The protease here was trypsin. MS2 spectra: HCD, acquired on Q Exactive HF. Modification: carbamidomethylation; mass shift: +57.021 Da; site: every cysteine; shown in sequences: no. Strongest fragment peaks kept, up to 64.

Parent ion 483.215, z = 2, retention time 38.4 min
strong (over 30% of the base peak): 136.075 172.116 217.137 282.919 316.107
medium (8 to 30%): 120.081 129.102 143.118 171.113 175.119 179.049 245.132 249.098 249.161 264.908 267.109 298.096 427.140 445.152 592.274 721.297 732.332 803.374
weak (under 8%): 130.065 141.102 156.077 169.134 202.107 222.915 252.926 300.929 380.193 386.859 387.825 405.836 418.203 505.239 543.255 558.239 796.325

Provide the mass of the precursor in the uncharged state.
964.415 Da, which is the difference m/z − 1.00728 multiplied by 2.

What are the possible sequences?
MLYIEHC
Confidence: 0.99
Competing matches: none

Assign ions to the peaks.
ion	m/z
imm Y	136.08
y1	179.05
a2	217.14
b2	245.13
y2-H2O	298.10
y2	316.11
int. IEH	380.19
y3-H2O	427.14
y3	445.15
int. YIEH	543.26
y4	558.24
y5	721.30

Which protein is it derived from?
T-complex protein 1 subunit epsilon (CCT5, O04450), residues 367 to 373; the same sequence is also encoded elsewhere (other genes: 1).

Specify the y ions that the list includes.
y1, y2, y3, y4 and y5.

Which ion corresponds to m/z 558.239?
The ion y4 accounts for m/z 558.239: the last 4 residues (IEHC), charge 1+.

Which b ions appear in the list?
b2.